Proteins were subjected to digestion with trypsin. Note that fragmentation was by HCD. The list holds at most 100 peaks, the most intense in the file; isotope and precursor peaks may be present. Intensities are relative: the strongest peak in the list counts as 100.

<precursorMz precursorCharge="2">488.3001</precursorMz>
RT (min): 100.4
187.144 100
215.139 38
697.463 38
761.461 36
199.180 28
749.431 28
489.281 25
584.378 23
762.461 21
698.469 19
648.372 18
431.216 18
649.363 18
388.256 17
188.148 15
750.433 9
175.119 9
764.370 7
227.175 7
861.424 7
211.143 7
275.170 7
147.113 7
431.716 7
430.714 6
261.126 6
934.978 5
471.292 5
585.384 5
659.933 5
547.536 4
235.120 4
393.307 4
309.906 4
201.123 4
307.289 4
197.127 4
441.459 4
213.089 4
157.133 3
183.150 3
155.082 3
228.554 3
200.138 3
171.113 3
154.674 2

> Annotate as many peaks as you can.
y1 (147.113), int LG (171.113), a2 (187.144), a2 13C (188.148), b2-H2O (197.127), int LL-CO (199.180), y2-H2O (200.138), y2-NH3 (201.123), b2 (215.139), int LL (227.175), int LM[Oxidation] (261.126), y3 (275.170), y4 (388.256), y5-CH4SO (471.292), y6-CH4SO (584.378), y6-CH4SO 13C (585.384), y6 (648.372), y7-CH4SO (697.463), y7-CH4SO 13C (698.469), y7 (761.461), y7 13C (762.461)

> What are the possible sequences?
* TLLLM[Oxidation]LGAK	confident, 98%

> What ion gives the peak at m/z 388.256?
At m/z 388.256 the ion is y4, which denotes the last 4 residues (LGAK), charge 1+.

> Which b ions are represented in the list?
b2.

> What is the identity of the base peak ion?
m/z 187.144 represents a2, namely the first 2 residues (TL), charge 1+, minus CO.